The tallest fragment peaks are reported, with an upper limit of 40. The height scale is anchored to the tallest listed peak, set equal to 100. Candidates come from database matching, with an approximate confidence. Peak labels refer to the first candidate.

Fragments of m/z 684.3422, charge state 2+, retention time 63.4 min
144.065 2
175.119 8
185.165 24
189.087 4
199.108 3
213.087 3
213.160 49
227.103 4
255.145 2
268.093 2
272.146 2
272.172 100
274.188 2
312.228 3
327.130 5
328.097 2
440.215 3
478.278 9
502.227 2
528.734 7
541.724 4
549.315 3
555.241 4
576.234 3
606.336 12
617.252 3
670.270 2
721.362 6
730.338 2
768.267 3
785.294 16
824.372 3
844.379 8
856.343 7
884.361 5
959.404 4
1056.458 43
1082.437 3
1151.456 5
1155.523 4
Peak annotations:
y1 +R: 175.119
y2 +P: 272.172
y4 +DD: 502.227
y5 +D: 617.252
y6 +L: 730.338
y7 +N: 844.379
y8 +D: 959.404
y9 +P: 1056.458
y9^2: 528.734
y10 +V: 1155.523
b2 +VL: 213.160
b3 +V: 312.228
y2-NH3: 255.145
a2: 185.165
int PD: 213.087
int PDN: 327.130
int PDNL: 440.215
int PDNLD: 555.241
int PDNLDD: 670.270
Ranked matches:
  VLVPDNLDDDPR (very high, 99%)
Modified residues: none
Mass error: -2.2 ppm
Intensity explained: 74%
Bond coverage: 9 of 11
Residues the ladder does not order: V1-L2

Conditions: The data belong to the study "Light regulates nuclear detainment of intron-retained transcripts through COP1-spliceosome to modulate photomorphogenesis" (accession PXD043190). The analysed material came from Arabidopsis thaliana. Protein cleavage by trypsin. How were the spectra acquired? On Orbitrap Fusion, using HCD.